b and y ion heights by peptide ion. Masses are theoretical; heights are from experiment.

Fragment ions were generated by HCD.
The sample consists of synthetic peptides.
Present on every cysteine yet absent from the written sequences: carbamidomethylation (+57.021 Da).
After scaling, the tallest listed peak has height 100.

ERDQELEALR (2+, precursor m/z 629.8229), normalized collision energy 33
175.119 100 y1
286.151 10 b2
288.203 26 y2
359.240 35 y3
386.185 5 b6²⁺
401.178 19 b3
450.707 5 b7²⁺
486.225 6 b8²⁺
487.251 4 y8²⁺
488.283 17 y4
529.237 9 b4
565.302 73 y9²⁺
658.279 16 b5
730.409 13 y6
771.363 11 b6
858.468 24 y7
900.406 32 b7
971.443 30 b8
973.495 30 y8
1084.527 20 b9

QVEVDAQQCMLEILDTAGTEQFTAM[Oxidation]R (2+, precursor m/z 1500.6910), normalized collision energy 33
175.119 85 y1
228.134 67 b2
357.177 68 b3
456.245 26 b4
494.239 50 y4
769.366 37 y6
1056.478 59 y9
1228.563 100 y11
1343.590 47 y12

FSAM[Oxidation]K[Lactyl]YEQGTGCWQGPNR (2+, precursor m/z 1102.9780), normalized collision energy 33
175.119 19 y1
235.108 5 b2
289.162 3 y2
306.145 27 b3
386.215 25 y3
443.236 100 y4
453.180 29 b4
571.295 38 y5
653.296 12 b5
757.374 31 y6
816.360 8 b6
945.402 4 b7
974.426 18 y8
985.928 4 y16²⁺
1073.461 2 b8
1132.495 31 y10
1231.530 2 b10

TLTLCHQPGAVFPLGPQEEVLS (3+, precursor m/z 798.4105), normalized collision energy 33
106.050 2 y1
110.071 16 H immonium
215.139 59 b2
219.134 46 y2
316.187 8 b3
504.750 8 b9²⁺
540.269 19 b10²⁺
589.803 17 b11²⁺
663.337 16 b12²⁺
711.864 5 b13²⁺
726.360 19 b6
796.916 7 b15²⁺
801.399 6 y7
854.419 100 b7
951.472 5 b8
1008.493 8 b9
1038.515 5 b19²⁺
1039.522 8 y19²⁺
1068.557 20 y10
1079.530 73 b10
1178.599 85 b11
1215.626 5 y11
1325.667 96 b12
1535.804 25 b14
1592.825 19 b15

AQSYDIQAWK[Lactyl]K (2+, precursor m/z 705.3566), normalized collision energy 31
147.113 66 y1
200.103 100 b2
287.135 37 b3
347.229 43 y2
423.248 7 y6²⁺
450.198 7 b4
533.308 28 y3
562.293 11 y8²⁺
565.225 9 b5
604.345 23 y4
732.404 44 y5
845.488 28 y6
877.405 1 b8
960.515 40 y7
1123.578 19 y8
1210.610 75 y9

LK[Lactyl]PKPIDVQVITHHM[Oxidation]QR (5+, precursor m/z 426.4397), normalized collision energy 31
175.119 30 y1
206.134 2 b3²⁺
225.610 3 y3²⁺
242.115 3 y5³⁺
270.181 4 b4²⁺
275.798 4 y6³⁺
294.140 4 y4²⁺
303.178 10 y2
313.492 8 y7³⁺
314.207 79 b2
318.708 16 b5²⁺
362.669 20 y5²⁺
413.193 100 y6²⁺
422.224 11 y10³⁺
432.763 12 b7²⁺
450.213 1 y3
469.735 32 y7²⁺
482.297 11 b8²⁺
498.261 7 y12³⁺
519.269 36 y8²⁺
539.355 2 b4
546.327 24 b9²⁺
587.272 30 y4
724.331 6 y5
825.378 4 y6
864.519 20 b7
963.587 4 b8
1091.646 10 b9

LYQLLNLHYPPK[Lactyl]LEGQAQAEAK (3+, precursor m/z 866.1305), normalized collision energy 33
147.113 32 y1
218.150 19 y2
277.155 20 b2
405.213 24 b3
719.880 41 y13²⁺
802.405 30 y8
931.448 21 y9
1044.532 47 y10
1438.754 100 y13